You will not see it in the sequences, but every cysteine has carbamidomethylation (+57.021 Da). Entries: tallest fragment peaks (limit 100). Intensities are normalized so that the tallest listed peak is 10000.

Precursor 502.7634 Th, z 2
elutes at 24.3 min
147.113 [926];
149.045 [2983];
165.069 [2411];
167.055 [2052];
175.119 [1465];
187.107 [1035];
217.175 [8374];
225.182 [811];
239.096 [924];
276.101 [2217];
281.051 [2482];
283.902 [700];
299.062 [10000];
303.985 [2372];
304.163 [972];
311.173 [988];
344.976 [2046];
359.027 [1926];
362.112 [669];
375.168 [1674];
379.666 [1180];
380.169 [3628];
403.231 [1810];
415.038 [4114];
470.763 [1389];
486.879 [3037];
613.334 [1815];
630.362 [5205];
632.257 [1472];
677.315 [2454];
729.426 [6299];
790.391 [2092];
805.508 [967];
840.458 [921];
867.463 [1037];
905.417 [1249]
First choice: M[+15.9949]QVQVVER, 0.99
Theoretical neutral mass: 1003.5121 Da
Mass error: +0.2 ppm
Explained intensity: 29%
Bond coverage: 5 of 7
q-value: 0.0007
Source protein: Flotillin-1b isoform X1 (flot1b, A0AC58HF97)
Position in protein: 254-261
Species: Danio rerio
Measured neutral mass: 1003.512 Da
Annotated peaks:
ion	m/z
y1	175.119
b2	276.101
y2	304.163
b3-CH4SO	311.173
b3	375.168
y3	403.231
precursor-CH4SO 2+	470.763
y5-NH3	613.334
y5	630.362
y6	729.426
y7-NH3	840.458

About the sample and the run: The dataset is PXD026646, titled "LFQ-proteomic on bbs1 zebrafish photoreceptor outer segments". Material from Danio rerio was analysed. Conditions of this sample: material: photoreceptor outer segments (retina); genotype: wild type sibling; time: adult, 5 months; extract: sucrose gradient enriched outer segments. The digesting enzyme was trypsin. How were the spectra acquired? On Q Exactive HF, using HCD.